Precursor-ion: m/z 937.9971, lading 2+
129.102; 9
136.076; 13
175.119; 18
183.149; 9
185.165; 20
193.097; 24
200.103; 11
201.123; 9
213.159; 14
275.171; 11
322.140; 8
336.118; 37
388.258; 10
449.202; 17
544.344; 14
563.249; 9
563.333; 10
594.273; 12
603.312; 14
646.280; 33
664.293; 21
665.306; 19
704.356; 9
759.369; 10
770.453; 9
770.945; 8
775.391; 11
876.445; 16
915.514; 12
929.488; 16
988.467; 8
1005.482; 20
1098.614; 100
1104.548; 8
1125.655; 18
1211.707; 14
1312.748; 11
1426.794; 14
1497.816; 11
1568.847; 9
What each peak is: 136.076 is Y immonium | 175.119 is y1 | 185.165 is internal LV-28 | 193.097 is a1 | 213.159 is internal LV | 336.118 is b2 | 449.202 is b3 | 563.249 is b4 | 646.280 is b5-18 | 664.293 is b5 | 759.369 is b6-18 | 770.453 is y13^2 | 929.488 is prec-17^2 | 1098.614 is y9 | 1211.707 is y10 | 1312.748 is y11 | 1426.794 is y12
Putative peptide: [Carbamidomethyl]-YDLNTLPDELKELVR 0.25 / YD[Carbamidomethyl]LNTLPDELKELVR 0.10
The peaks do not settle the modification site.

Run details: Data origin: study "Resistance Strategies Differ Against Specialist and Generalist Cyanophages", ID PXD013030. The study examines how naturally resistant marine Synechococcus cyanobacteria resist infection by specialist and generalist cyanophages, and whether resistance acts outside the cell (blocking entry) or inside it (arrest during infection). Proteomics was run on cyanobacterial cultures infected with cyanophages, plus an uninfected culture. Experimental condition: organism: Synechococcus; treatment: uninfected. Proteins were digested with trypsin. Data were collected with HCD fragmentation on Q Exactive.